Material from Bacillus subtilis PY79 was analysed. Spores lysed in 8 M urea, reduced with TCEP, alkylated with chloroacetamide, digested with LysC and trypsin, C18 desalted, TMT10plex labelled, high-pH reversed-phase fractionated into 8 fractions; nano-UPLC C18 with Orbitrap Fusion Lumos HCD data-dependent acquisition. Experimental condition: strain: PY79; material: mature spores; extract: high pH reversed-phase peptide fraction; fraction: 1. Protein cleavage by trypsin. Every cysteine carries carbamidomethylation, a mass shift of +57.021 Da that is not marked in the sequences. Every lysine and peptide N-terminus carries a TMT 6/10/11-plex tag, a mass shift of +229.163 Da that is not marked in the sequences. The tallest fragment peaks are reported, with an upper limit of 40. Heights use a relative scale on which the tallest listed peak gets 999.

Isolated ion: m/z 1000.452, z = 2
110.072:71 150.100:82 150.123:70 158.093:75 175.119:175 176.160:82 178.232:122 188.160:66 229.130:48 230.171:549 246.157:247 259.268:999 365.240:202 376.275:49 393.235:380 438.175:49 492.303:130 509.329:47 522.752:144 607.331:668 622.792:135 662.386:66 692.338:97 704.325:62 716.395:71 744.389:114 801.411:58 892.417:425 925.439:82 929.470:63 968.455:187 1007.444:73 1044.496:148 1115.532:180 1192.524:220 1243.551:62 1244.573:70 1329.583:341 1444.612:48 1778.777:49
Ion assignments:
| m/z | ion |
|---|---|
| 175.119 | y1 |
| 246.157 | y2 |
| 393.235 | b1 |
| 492.303 | b2 |
| 607.331 | b3 |
| 744.389 | b4 |
| 801.411 | b5 |
| 929.470 | b6 |
| 1044.496 | b7 |
| 522.752 | b7²⁺ |
| 1115.532 | b8 |
| 1244.573 | b9 |
| 622.792 | b9²⁺ |
| 704.325 | b10²⁺ |
| 158.093 | y1-NH3 |
| 229.130 | y2-NH3 |
| 692.338 | y6-CH4SO |
| 892.417 | y8-CH4SO |
| 1007.444 | y9-CH4SO |
| 1192.524 | y11-CH4SO |
| 1329.583 | y12-CH4SO |
| 1444.612 | y13-CH4SO |
| 365.240 | a1 |
| 716.395 | a4 |
| 968.455 | parent-CH4SO²⁺ |
| 438.175 | int(DHGQ) |
| 110.072 | Imm-H |
| 230.171 | tag ion |
Peptide: YVDHGQDAEYAM[+15.9949]EAR (confidence 99%)
Theoretical neutral mass: 1998.8944 Da; Intensity explained: 74%; Backbone bonds with an ion: 12 of 14; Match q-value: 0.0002; Protein match: Quinol oxidase subunit 2 (qoxA, P34957); Taxon: Bacillus subtilis